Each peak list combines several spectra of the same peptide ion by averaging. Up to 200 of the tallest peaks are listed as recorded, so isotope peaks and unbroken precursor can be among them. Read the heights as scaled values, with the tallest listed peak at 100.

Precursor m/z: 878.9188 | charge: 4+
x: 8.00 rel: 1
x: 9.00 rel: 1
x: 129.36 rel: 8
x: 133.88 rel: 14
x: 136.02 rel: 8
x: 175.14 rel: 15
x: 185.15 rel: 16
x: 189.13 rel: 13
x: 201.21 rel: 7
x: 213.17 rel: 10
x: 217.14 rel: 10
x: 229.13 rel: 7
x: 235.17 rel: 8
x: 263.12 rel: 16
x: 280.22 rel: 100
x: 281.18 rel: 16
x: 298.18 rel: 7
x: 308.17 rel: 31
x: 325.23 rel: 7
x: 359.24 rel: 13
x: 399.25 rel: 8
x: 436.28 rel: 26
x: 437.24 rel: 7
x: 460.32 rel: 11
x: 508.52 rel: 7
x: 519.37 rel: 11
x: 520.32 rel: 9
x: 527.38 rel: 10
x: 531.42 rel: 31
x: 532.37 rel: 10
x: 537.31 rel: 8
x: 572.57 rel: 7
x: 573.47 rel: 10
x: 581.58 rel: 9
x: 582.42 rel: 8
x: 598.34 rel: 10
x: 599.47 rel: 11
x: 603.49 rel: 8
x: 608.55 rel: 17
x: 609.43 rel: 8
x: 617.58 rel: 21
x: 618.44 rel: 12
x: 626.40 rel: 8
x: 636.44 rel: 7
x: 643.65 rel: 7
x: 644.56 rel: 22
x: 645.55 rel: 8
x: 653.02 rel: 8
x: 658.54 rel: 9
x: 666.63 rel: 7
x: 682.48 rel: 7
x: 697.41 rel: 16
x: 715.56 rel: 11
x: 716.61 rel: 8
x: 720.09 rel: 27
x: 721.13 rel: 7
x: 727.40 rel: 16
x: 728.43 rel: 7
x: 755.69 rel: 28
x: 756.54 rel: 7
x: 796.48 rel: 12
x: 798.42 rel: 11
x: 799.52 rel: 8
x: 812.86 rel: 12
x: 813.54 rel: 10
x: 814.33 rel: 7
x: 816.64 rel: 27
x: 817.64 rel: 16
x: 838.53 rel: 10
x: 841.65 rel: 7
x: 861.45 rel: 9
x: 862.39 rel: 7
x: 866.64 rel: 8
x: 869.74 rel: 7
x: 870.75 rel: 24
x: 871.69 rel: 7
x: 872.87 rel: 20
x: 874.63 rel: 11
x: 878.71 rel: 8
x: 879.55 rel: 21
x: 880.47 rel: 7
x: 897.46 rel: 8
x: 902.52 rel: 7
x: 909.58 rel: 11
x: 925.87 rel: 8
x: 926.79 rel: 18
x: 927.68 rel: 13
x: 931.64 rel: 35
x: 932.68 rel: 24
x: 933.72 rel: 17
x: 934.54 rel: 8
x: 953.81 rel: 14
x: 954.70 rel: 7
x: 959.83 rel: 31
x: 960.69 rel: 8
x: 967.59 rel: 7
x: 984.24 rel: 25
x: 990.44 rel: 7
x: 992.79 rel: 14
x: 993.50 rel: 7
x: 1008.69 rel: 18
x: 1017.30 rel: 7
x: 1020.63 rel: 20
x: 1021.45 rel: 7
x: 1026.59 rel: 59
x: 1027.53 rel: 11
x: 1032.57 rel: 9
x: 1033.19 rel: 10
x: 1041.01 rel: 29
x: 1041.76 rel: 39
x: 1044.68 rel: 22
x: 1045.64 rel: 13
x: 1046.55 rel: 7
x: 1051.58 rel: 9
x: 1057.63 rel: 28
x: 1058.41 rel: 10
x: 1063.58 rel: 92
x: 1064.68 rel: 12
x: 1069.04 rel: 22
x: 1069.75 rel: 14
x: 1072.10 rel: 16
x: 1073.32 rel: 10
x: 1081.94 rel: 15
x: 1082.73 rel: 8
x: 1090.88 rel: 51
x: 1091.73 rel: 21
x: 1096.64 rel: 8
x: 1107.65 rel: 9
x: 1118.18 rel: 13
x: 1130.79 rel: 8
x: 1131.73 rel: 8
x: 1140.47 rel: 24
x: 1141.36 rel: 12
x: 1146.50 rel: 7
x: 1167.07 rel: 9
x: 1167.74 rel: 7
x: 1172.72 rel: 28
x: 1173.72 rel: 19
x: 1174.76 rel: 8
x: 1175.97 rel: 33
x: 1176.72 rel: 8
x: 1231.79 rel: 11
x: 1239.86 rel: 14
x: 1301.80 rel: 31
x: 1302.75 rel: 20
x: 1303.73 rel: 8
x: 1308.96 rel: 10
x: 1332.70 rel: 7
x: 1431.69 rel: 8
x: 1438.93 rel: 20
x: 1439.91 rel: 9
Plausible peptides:
1. C[Carbamidomethyl]FQTVTC[Carbamidomethyl]HQAVVNNLDDAHEQ[Deamidated]IDTAIATALR | doubtful
2. C[Carbamidomethyl]FQTVTC[Carbamidomethyl]HQAVVNN[Deamidated]LDDAHEQIDTAIATALR | doubtful
3. C[Carbamidomethyl]FQTVTC[Carbamidomethyl]HQAVVN[Deamidated]NLDDAHEQIDTAIATALR | doubtful
These differ only in where the modification sits.
Ions assigned (first sequence): 175.14 [y1] | 280.22 [a2] | 308.17 [b2] | 359.24 [y3] | 436.28 [b3] | 437.24 [b3 M+1] | 460.32 [y4] | 531.42 [y5] | 532.37 [y5 M+1] | 537.31 [b4] | 617.58 [b10++] | 636.44 [b5] | 644.56 [y6] | 645.55 [y6 M+1] | 715.56 [y7] | 813.54 [y15++] | 816.64 [y8] | 817.64 [y8 M+1] | 874.63 [p-H2O++++] | 897.46 [b7] | 931.64 [y9] | 932.68 [y9 M+1] | 959.83 [y26+++] | 1026.59 [y28+++] | 1041.76 [y19++] | 1044.68 [y10] | 1045.64 [y10 M+1] | 1090.88 [y20++] | 1173.72 [y11] | 1174.76 [y11 M+1] | 1175.97 [y22++] | 1302.75 [y12] | 1303.73 [y12 M+1] | 1308.96 [y24++] | 1332.70 [b11] | 1431.69 [b12]

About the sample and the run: The biological material was derived from Zea mays. Fragmentation by HCD. Expect fragment mass errors of up to 0.5 m/z.